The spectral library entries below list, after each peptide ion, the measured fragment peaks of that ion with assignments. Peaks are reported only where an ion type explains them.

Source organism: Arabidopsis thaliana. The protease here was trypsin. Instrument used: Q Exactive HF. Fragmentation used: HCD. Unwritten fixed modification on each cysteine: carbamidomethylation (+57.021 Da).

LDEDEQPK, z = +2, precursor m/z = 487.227
129.10 169 y1-H2O
130.09 62 y1-NH3
147.11 172 y1
201.12 333 a2
217.08 90 int(DE-CO)
226.15 196 y2-H2O
227.07 84 int(DE-H2O)
229.12 217 b2
240.10 74 int(EQ-H2O)
244.16 999 y2
245.08 294 int(DE)
258.11 54 int(EQ)
342.09 19 int(DED-H2O)
354.21 90 y3-H2O
355.12 51 int(DEQ-H2O)
355.20 157 y3-NH3
356.11 72 int(EDE-H2O)
360.10 160 int(DED)
372.22 62 y3
373.13 95 int(DEQ)
374.12 37 int(EDE)
483.25 64 y4-H2O
484.24 18 y4-NH3
489.15 109 int(DEDE)
501.26 137 y4
616.29 139 y5
727.33 60 y6-H2O
745.33 219 y6
842.36 20 y7-H2O
860.36 345 y7
Posterior probability: 99%